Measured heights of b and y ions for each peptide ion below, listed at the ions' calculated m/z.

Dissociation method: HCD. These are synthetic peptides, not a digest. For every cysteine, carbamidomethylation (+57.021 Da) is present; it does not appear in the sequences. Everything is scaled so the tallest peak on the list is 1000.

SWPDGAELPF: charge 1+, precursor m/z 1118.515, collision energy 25
263.139 | 220 [y2]
274.119 | 50 [b2]
376.223 | 70 [y3]
543.220 | 20 [b5]
614.257 | 100 [b6]
743.299 | 320 [b7]
845.404 | 770 [y8]
856.384 | 1000 [b8]
953.436 | 40 [b9]
1031.483 | 10 [y9]

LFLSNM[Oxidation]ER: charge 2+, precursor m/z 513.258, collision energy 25
175.119 | 30 [y1]
261.160 | 890 [b2]
304.162 | 30 [y2]
374.244 | 90 [b3]
383.182 | 260 [y6^2]
451.197 | 20 [y3]
456.716 | 140 [y7^2]
461.276 | 20 [b4]
565.240 | 120 [y4]
652.272 | 630 [y5]
765.356 | 1000 [y6]
912.424 | 120 [y7]

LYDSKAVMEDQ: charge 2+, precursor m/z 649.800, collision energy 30
147.076 | 879 [y1]
262.103 | 1000 [y2]
277.155 | 363 [b2]
391.146 | 88 [y3]
392.182 | 176 [b3]
479.214 | 77 [b4]
522.186 | 275 [y4]
621.255 | 66 [y5]
678.346 | 330 [b6]
777.414 | 571 [b7]
820.387 | 121 [y7]
907.419 | 253 [y8]
908.455 | 242 [b8]
1022.446 | 857 [y9]
1037.497 | 187 [b9]
1152.524 | 231 [b10]
1185.509 | 198 [y10]

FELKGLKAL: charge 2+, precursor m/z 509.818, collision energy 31
132.102 | 350 [y1]
203.139 | 420 [y2]
277.118 | 1000 [b2]
331.234 | 200 [y3]
371.763 | 260 [y7^2]
390.202 | 110 [b3]
408.753 | 120 [b7^2]
436.284 | 80 [y8^2]
444.271 | 330 [b8^2]
501.340 | 320 [y5]
575.319 | 120 [b5]
629.434 | 440 [y6]
688.403 | 300 [b6]
742.519 | 560 [y7]
816.498 | 130 [b7]
871.561 | 110 [y8]

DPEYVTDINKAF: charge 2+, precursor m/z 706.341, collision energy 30
166.086 | 230 [y1]
213.087 | 340 [b2]
237.123 | 80 [y2]
342.130 | 1000 [b3]
365.218 | 130 [y3]
479.261 | 110 [y4]
505.193 | 430 [b4]
592.345 | 70 [y5]
604.261 | 250 [b5]
623.801 | 40 [b11^2]
648.827 | 40 [y11^2]
705.309 | 70 [b6]
707.372 | 100 [y6]
808.420 | 300 [y7]
820.336 | 90 [b7]
907.488 | 250 [y8]
933.420 | 80 [b8]
1047.463 | 30 [b9]
1070.552 | 170 [y9]
1199.594 | 60 [y10]
1246.595 | 40 [b11]

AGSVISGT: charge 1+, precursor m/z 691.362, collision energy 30
120.066 | 90 [y1]
216.098 | 130 [b3]
315.166 | 1000 [b4]
377.203 | 380 [y4]
428.250 | 780 [b5]
515.282 | 360 [b6]
572.304 | 370 [b7]

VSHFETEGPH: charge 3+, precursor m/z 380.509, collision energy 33
156.077 | 1000 [y1]
253.130 | 140 [y2]
300.642 | 10 [b5^2]
310.151 | 170 [y3]
324.167 | 80 [b3]
439.194 | 60 [y4]
477.209 | 30 [y8^2]
520.725 | 30 [y9^2]
540.241 | 60 [y5]
669.284 | 30 [y6]
816.352 | 90 [y7]

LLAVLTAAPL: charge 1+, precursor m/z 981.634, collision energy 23
229.155 | 40 [y2]
298.213 | 10 [b3]
397.281 | 60 [b4]
472.277 | 20 [y5]
510.365 | 70 [b5]
585.361 | 30 [y6]
611.413 | 80 [b6]
682.450 | 320 [b7]
753.487 | 1000 [b8]
850.540 | 20 [b9]

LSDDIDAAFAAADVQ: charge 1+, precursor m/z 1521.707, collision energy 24
574.283 | 110 [y6]
721.352 | 370 [y7]
730.325 | 140 [b7]
792.389 | 180 [y8]
801.362 | 290 [b8]
863.426 | 60 [y9]
948.431 | 460 [b9]
978.453 | 50 [y10]
1019.468 | 590 [b10]
1090.505 | 690 [b11]
1161.542 | 510 [b12]
1276.569 | 810 [b13]
1375.638 | 1000 [b14]

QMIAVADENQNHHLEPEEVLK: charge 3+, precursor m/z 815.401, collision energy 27
147.113 | 70 [y1]
260.106 | 280 [b2]
260.197 | 70 [y2]
359.265 | 50 [y3]
373.190 | 190 [b3]
444.228 | 80 [b4]
488.308 | 30 [y4]
543.296 | 30 [b5]
547.298 | 20 [y9^2]
615.828 | 20 [y10^2]
617.350 | 30 [y5]
714.403 | 180 [y6]
729.360 | 80 [b7]
736.878 | 20 [y12^2]
793.900 | 70 [y13^2]
801.378 | 20 [b14^2]
843.446 | 100 [y7]
858.421 | 170 [y14^2]
865.899 | 30 [b15^2]
914.426 | 40 [b16^2]
915.935 | 320 [y15^2]
951.453 | 1000 [y16^2]
956.530 | 50 [y8]
1000.987 | 470 [y17^2]
1036.506 | 700 [y18^2]
1043.468 | 40 [b18^2]
1093.048 | 400 [y19^2]
1149.545 | 20 [b20^2]
1158.568 | 40 [y20^2]
1230.648 | 30 [y10]

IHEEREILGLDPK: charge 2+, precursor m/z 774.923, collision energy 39
147.113 | 370 [y1]
244.166 | 1000 [y2]
251.150 | 170 [b2]
380.193 | 90 [b3]
397.693 | 40 [b6^2]
454.235 | 40 [b7^2]
509.235 | 10 [b4]
665.337 | 50 [b5]
794.379 | 80 [b6]
907.463 | 50 [b7]
1077.569 | 70 [b9]
1190.653 | 20 [b10]
1305.680 | 380 [b11]

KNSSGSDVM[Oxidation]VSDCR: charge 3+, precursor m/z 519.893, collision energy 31
175.119 | 70 [y1]
243.145 | 20 [b2]
269.108 | 30 [y4^2]
318.642 | 40 [y5^2]
330.177 | 20 [b3]
335.150 | 620 [y2]
338.648 | 50 [b7^2]
388.183 | 80 [b8^2]
392.160 | 110 [y6^2]
417.209 | 20 [b4]
441.694 | 40 [y7^2]
450.177 | 200 [y3]
461.700 | 100 [b9^2]
474.231 | 30 [b5]
511.235 | 20 [b10^2]
537.209 | 1000 [y4]
554.751 | 10 [b11^2]
561.263 | 50 [b6]
636.277 | 960 [y5]
658.266 | 60 [y12^2]
676.290 | 860 [b7]
775.358 | 560 [b8]
783.312 | 310 [y6]
882.381 | 10 [y7]
922.393 | 170 [b9]

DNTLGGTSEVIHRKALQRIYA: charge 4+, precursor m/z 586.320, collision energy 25
230.077 | 140 [b2]
331.125 | 110 [b3]
444.209 | 10 [b4]
489.968 | 20 [y12^3]
561.993 | 20 [y14^3]
595.676 | 30 [y15^3]
614.683 | 100 [y16^3]
628.373 | 40 [y10^2]
633.690 | 1000 [y17^3]
671.385 | 400 [y18^3]
684.915 | 30 [y11^2]
705.067 | 240 [y19^3]
734.449 | 20 [y12^2]
842.486 | 20 [y14^2]
950.032 | 60 [y17^2]

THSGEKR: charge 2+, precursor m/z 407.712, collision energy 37
175.119 | 490 [y1]
239.114 | 460 [b2]
303.214 | 410 [y2]
326.146 | 30 [b3]
357.188 | 130 [y6^2]
489.278 | 200 [y4]
576.310 | 1000 [y5]
713.369 | 20 [y6]